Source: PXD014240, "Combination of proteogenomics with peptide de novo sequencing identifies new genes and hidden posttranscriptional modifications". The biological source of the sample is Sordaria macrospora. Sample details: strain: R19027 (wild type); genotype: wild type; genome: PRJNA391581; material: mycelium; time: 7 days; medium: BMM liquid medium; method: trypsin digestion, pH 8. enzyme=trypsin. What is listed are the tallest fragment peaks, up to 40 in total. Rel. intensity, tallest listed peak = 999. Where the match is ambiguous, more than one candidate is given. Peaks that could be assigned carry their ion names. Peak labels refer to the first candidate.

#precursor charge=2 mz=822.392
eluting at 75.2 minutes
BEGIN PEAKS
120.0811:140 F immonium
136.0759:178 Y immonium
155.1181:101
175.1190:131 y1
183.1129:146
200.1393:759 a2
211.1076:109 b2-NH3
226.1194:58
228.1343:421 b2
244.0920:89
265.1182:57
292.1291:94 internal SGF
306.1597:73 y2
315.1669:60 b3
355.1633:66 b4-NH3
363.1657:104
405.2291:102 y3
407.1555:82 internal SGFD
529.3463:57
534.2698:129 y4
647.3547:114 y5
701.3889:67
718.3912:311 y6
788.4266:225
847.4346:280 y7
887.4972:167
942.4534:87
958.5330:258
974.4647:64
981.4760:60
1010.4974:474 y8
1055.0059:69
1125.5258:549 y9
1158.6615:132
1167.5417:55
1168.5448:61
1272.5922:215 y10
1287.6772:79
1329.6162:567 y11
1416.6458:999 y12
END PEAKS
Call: NLSGFDYEALEVMR, 99%
PTMs: none; Molecular formula: C72H110N18O24S; Explained intensity: 75%; Cleavages seen: 12 of 13; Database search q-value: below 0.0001; Source protein: GH18 domain-containing protein (SMACR_12618, A0A8S8ZSP3); Position in protein: 180-193; Organism: Sordaria macrospora
Probable co-eluting peptide: DGALESLAVSGDLQLR [z=2] - 244.09 = b3; 529.35 = y4; 788.43 = y7; 887.50 = y8; 958.53 = y9